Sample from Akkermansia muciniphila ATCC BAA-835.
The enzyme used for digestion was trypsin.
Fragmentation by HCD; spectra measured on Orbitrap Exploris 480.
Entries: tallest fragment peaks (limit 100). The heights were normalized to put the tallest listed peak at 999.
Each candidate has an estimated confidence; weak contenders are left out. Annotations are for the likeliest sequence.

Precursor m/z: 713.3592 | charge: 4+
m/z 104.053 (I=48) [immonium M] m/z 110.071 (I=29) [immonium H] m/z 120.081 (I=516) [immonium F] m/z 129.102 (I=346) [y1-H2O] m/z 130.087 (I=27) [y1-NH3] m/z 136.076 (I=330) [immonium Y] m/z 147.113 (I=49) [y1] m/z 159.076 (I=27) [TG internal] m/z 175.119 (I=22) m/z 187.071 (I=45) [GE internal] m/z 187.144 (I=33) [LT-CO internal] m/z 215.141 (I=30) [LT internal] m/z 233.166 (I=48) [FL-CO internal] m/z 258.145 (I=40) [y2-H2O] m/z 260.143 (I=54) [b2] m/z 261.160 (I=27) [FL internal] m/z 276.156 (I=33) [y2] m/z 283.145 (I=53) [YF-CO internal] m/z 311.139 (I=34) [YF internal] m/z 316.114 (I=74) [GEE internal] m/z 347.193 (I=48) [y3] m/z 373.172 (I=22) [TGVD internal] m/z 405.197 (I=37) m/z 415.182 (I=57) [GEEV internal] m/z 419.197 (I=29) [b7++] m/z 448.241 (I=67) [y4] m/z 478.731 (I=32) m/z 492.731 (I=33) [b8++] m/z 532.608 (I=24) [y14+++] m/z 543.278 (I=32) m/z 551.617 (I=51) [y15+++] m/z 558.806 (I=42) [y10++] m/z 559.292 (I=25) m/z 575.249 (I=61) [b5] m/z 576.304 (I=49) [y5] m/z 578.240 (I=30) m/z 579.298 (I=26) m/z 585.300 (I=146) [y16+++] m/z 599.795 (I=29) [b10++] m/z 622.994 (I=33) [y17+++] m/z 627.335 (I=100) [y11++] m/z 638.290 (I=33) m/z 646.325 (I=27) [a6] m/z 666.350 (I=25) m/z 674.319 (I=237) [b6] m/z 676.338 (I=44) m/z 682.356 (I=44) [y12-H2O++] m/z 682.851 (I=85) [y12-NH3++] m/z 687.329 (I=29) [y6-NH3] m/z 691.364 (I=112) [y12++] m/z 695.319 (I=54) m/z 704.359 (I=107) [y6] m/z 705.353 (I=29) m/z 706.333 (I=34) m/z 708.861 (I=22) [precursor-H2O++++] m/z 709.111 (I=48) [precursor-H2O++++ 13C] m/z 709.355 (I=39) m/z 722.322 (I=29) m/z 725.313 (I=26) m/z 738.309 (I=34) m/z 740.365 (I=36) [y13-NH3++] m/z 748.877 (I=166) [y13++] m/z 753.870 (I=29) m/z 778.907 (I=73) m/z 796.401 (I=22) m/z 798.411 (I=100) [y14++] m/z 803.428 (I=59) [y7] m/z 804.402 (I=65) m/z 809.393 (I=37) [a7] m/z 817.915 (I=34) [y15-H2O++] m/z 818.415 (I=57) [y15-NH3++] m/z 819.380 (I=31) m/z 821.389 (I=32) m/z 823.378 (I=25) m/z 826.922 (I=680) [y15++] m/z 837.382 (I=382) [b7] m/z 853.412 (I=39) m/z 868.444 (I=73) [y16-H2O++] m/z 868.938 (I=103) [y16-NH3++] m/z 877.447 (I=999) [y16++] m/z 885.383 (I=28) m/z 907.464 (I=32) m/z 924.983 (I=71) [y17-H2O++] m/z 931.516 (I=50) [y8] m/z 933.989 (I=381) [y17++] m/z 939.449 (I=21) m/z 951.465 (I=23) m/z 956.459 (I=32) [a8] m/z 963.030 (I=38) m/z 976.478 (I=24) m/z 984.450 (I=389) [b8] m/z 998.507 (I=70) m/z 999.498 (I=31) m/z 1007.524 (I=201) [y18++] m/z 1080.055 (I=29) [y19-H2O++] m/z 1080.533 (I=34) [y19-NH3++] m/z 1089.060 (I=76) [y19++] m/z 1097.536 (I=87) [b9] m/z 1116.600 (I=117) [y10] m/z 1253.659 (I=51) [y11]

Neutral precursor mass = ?
Result 2849.408 Da; calc: (m/z − 1.00728) × 4.

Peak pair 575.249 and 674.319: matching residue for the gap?
Peak-to-peak difference 99.070; matches valine (V), residue mass 99.068.

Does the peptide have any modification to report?
No, none.

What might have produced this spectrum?
1. MKGEEVYFLTGVDQHGQKVQQTAEK, 0.99

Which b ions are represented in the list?
b2, b5, b6, b7, b8, b9 and b10.

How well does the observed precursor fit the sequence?
+2.1 ppm, based on a calculated m/z of 713.3577.